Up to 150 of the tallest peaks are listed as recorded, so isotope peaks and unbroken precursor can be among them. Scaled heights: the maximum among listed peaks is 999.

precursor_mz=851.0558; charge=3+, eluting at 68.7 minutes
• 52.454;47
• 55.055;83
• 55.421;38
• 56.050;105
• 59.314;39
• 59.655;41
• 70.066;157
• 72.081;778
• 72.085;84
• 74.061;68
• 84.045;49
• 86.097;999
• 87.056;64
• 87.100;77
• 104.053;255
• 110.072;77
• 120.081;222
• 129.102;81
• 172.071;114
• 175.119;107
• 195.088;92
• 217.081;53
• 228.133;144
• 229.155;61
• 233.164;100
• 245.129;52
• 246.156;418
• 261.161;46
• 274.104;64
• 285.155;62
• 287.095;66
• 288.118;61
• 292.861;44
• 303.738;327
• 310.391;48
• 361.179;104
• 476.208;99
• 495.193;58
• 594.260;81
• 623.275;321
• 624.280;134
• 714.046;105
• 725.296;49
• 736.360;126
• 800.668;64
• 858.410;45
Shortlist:
1. GHDQGVMSVLNGDTDAAFIFDDAR (prob. 90%)
Theoretical neutral mass: 2550.1445 Da | Share of listed intensity explained: 77%
Explained peaks:
86.097,Imm-L/I
72.081,Imm-V
246.156,y2
623.275,y5
104.053,Imm-M
120.081,Imm-F
228.133,internal LN
624.280,y5+i
736.360,y6
172.071,internal NG
175.119,y1
361.179,y3
233.164,internal FI-CO
476.208,y4
195.088,b2
594.260,b6
87.100,Imm-L/I+i
110.072,Imm-H
74.061,Imm-T
287.095,internal NGD
274.104,internal GDT
87.056,Imm-N
285.155,internal QGV
288.118,internal TDA
495.193,b5
217.081,internal DT
84.045,Imm-Q-NH3
725.296,b7
261.161,internal FI

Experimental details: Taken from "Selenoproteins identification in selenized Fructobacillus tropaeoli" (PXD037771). The sample analysed here came from Fructobacillus tropaeoli. Conditions of this sample: strain: CRL 2034; material: cell-free extract; medium: MRSf; time: 24 h growth; extract: size-exclusion chromatography selenium peak fraction, trypsin digest. The proteins were cleaved with trypsin. How were the spectra acquired? On Q Exactive HF, using HCD.